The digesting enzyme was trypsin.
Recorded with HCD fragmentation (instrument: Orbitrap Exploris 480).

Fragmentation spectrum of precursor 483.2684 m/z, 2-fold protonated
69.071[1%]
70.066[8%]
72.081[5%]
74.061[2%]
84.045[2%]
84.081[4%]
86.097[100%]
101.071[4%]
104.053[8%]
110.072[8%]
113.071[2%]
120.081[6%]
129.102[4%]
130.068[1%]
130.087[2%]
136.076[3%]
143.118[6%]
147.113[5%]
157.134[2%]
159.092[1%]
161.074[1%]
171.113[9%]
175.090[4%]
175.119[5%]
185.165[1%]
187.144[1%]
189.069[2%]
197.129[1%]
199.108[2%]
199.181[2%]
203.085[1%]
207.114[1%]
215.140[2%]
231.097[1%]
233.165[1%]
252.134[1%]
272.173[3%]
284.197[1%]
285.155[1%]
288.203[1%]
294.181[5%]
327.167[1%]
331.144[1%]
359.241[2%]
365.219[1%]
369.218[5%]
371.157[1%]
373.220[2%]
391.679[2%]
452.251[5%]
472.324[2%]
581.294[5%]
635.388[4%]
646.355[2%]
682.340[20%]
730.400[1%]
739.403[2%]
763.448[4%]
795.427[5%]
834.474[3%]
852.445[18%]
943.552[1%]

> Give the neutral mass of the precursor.
Taking the proton mass 1.00728 off the m/z and then multiplying by 2 gives 964.522 Da.

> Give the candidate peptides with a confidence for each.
{"LGITESAFK": "secure, 99%"}

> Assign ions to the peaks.
y1 (147.113) | y2 (294.181) | y3 (365.219) | y4 (452.251) | y5 (581.294) | y6 (682.340) | y7 (795.427) | y8 (852.445) | b2 (171.113) | b3 (284.197) | y1-H2O (129.102) | y1-NH3 (130.087) | a2 (143.118) | int. IT-CO (187.144) | int. IT-H2O (197.129) | int. IT (215.140) | int. TE (231.097) | imm(T) (74.061) | imm(E-H2O) (84.045) | imm(K-NH3) (84.081) | imm(L/I) (86.097) | imm(F) (120.081)

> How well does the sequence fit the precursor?
Since the calculated m/z is 483.2687, the error works out to -0.7 ppm.

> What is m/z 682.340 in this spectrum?
Identity of m/z 682.340: y6 - the last 6 residues (TESAFK), charge 1+.